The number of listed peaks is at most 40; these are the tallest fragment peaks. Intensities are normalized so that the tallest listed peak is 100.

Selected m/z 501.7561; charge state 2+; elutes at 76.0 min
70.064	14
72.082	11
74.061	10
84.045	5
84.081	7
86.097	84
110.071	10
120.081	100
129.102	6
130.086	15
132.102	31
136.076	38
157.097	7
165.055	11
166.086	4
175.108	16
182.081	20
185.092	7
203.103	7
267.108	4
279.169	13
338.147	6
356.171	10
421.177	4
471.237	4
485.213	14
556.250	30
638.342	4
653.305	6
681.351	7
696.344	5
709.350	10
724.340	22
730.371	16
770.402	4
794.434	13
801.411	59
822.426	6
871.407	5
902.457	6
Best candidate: FAHEAPAFL (99%)
Elemental formula: C49H67N11O12
Matched intensity: 55%
Bond coverage: 6 of 8
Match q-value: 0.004
Organism: Homo sapiens
Observed mass: 1001.498 Da
Residues whose order the peaks leave open: F1-H3
Interpreted peaks: imm P at 70.064 | imm E-H2O at 84.045 | imm L/I at 86.097 | imm H at 110.071 | imm F at 120.081 | y1 at 132.102 | internal HE at 267.108 | y2 at 279.169 | internal AHE at 338.147 | b3 at 356.171 | b4 at 485.213 | b5 at 556.250 | b6 at 653.305 | a7 at 696.344 | b7 at 724.340 | b8 at 871.407

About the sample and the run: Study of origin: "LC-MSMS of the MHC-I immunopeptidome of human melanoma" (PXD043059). The biological source of the sample is Homo sapiens. Sample details: extract: MHC class I immunoprecipitated peptides. No protease was added before measurement. Data acquired on orbitrap.